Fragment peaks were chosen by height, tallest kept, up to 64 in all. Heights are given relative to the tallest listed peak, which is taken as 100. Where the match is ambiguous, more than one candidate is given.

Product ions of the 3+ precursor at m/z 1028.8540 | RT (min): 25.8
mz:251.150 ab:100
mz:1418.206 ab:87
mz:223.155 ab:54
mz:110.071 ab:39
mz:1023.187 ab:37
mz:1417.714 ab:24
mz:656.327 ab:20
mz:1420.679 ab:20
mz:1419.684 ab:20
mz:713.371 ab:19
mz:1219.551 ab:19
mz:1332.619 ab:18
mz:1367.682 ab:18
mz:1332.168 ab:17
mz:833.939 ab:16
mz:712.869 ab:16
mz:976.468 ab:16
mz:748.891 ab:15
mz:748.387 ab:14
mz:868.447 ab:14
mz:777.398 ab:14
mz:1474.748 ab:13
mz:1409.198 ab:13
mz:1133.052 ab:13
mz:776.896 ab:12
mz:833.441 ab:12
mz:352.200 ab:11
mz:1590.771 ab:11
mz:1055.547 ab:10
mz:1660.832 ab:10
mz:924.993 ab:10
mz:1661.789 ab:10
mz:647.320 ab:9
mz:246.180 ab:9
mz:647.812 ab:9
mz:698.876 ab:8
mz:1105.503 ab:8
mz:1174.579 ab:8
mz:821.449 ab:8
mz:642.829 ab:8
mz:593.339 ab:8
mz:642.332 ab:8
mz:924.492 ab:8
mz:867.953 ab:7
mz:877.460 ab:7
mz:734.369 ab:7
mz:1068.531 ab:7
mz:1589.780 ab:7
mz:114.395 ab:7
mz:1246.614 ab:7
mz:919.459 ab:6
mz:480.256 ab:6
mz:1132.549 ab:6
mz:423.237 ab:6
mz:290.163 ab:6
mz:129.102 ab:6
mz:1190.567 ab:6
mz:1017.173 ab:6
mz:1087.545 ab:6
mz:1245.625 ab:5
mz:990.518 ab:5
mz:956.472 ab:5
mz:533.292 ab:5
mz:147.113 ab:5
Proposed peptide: HLTAGIIDEHSHIAGLSINEGGQNSSAEVK
Assignment confidence: confident, 99%
PTMs: none; Theoretical neutral mass: 3083.5272 Da; Error: +4.2 ppm; Intensity explained: 75%; Bond coverage: 22 of 29; From protein: Amidohydrolase (Celly_0272, F0RH69); Taxon: Cellulophaga lytica; Precursor neutral mass: 3083.540 Da; Residues the ladder does not order: H1-L2, I7-D8, E9-H10, G22-Q23, N24-S25, S26-E28
What each peak is:
imm H: 110.071
y1-H2O: 129.102
y1: 147.113
a2: 223.155
y2: 246.180
b2: 251.150
b3: 352.200
b4: 423.237
b5: 480.256
y5: 533.292
b6: 593.339
b12-H2O++: 647.320
b12++: 656.327
b13++: 712.869
b13++ 13C: 713.371
y7: 734.369
b14++: 748.387
b14++ 13C: 748.891
b15++: 776.896
b15++ 13C: 777.398
b8: 821.449
b16++: 833.441
b16++ 13C: 833.939
b17-H2O++: 867.953
b17-H2O++ 13C: 868.447
y9: 919.459
b18-H2O++: 924.492
b18-H2O++ 13C: 924.993
y10: 976.468
b19++: 990.518
precursor-NH3+++: 1023.187
b10: 1087.545
y11: 1105.503
y22++: 1132.549
y22++ 13C: 1133.052
b11: 1174.579
y12: 1219.551
y24++: 1246.614
y13: 1332.619
y28-NH3++: 1409.198
y28++: 1417.714
y14: 1419.684
y14 13C: 1420.679
y16: 1589.780
y16 13C: 1590.771
y17: 1660.832

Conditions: The study covers Cellulophaga lytica and Pseudosulfitobacter pseudonitzschiae. Sample conditions: material: cells from agar colonies; medium: RMAR agar (1.2% agar). Enzyme: trypsin. Spectra from Orbitrap Exploris 480, fragmentation method HCD.